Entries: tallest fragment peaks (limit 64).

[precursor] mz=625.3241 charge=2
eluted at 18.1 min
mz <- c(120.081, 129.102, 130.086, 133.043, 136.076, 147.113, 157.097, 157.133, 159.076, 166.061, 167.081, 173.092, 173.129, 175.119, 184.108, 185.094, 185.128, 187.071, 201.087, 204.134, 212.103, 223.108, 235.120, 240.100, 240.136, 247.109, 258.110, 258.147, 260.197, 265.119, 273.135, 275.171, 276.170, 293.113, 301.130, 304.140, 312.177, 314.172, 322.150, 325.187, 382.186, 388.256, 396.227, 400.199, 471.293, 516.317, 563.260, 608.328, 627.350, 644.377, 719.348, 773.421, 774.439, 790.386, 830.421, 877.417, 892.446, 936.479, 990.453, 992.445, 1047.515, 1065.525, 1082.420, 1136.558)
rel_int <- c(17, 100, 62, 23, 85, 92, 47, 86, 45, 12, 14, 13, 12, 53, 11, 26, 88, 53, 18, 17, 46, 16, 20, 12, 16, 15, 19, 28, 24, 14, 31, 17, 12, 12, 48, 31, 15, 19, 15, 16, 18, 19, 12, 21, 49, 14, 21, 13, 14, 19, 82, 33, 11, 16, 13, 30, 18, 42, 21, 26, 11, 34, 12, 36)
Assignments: y(1) +K 147.113 | y(2) +Q 275.171 | y(3) +L 388.256 | y(4) +Q 516.317 | y(5) +Q 644.377 | y(6) +E 773.421 | y(7) +Y 936.479 | y(8) +E 1065.525 | y(9) +A 1136.558 | b(2) +IA 185.128 | b(3) +E 314.172 | y(1)-H2O 129.102 | y(1)-NH3 130.086 | y(2)-NH3 258.147 | y(5)-NH3 627.350 | y(8)-H2O 1047.515 | a(2) 157.133 | Imm-Y 136.076
Assignment: IAEYEQQLQK
Assignment confidence: secure, 99%
PTMs: none; Molecular formula: C55H88N14O19; Explained intensity: 42%; Protein: ATP synthase subunit d, mitochondrial (ATP5H, E1C658); Position in protein: 112-121; Protein's organism: Gallus gallus; Precursor neutral mass: 1248.634 Da

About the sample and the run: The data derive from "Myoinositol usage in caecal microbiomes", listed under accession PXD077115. The sample derives from Gallus gallus. Sample details: material: enrichment culture cell pellet from caecal digesta; treatment: 13C-labelled myo-inositol, 1 mM; dose: 1 mM; time: 8 hour incubation; medium: anaerobic minimal medium, 39 °C. Protease: trypsin. The measurements used Q Exactive HF as the mass spectrometer and HCD for fragmentation.